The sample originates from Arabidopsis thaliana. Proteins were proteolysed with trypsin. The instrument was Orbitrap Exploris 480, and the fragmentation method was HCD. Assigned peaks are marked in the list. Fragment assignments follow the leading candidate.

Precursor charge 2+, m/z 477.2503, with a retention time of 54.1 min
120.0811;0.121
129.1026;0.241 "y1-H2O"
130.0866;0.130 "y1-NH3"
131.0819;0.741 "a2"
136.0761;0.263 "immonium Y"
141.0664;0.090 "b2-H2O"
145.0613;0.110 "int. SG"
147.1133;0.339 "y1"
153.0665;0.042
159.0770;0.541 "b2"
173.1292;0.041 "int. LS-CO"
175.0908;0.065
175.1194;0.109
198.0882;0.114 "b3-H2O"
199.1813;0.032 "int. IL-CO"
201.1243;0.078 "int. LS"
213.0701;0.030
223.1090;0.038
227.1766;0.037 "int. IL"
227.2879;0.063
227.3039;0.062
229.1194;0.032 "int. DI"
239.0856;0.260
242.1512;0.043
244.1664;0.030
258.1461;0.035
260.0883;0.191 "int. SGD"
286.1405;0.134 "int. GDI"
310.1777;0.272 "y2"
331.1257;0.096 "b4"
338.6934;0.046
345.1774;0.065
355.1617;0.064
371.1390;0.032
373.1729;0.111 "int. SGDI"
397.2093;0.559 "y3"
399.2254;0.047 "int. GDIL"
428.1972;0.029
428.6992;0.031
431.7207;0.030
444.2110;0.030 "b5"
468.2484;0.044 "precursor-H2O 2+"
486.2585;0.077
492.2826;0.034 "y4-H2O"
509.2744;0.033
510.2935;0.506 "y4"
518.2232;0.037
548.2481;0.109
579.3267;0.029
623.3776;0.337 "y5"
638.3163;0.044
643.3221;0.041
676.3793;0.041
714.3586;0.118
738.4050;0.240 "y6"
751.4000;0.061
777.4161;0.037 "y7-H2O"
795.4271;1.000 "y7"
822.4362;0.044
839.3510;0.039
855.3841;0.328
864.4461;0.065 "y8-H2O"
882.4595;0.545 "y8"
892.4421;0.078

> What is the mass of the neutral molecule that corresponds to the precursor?
Mass (neutral) 952.486 Da, computed as (m/z − 1.00728) × 2.

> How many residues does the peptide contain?
A total of 9 residues.

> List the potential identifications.
ASGDILSYK (high, 99%)

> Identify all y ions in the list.
y1, y2, y3, y4, y5, y6, y7 and y8.

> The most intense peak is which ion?
The ion observed at m/z 795.4271 is y7. It represents the last 7 residues (GDILSYK), charge 1+.

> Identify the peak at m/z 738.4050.
m/z 738.4050 corresponds to y6, i.e. the last 6 residues (DILSYK), charge 1+.

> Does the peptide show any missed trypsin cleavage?
No missed sites.